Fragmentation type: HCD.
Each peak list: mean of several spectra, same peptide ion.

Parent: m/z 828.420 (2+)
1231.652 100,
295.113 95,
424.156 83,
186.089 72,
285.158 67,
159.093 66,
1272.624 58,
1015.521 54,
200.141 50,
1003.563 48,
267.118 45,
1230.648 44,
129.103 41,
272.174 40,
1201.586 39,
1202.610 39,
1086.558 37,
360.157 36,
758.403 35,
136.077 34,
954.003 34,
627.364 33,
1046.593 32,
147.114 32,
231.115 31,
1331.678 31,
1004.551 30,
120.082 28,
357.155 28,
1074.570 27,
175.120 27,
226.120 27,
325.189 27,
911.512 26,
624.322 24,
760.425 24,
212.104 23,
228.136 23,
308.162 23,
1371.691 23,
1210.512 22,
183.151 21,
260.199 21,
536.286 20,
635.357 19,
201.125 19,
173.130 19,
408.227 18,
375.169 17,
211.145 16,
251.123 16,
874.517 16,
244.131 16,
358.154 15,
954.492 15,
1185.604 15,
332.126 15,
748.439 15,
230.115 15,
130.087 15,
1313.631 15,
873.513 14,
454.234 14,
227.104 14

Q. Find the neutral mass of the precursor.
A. By the relation M = (m/z − 1.00728) × 2, M is 1654.825 Da.

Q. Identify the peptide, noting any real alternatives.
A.
1) ANVVADAWAMGGQIPR (99%)

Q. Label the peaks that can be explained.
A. 186.09 = b2, 285.16 = b3, 159.09 = immonium W, 1272.62 = y12, 1015.52 = y9, 272.17 = y2, 1201.59 = y11, 1202.61 = y11 isotope, 1086.56 = y10, 758.40 = y7, 627.36 = y6, 175.12 = y1, 1371.69 = y13

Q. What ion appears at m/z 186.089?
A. What appears at m/z 186.089 is b2, namely the first 2 residues (AN), charge 1+.

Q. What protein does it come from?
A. Putative lipoprotein YfiB (yfiB, P07021), residues 109 to 124.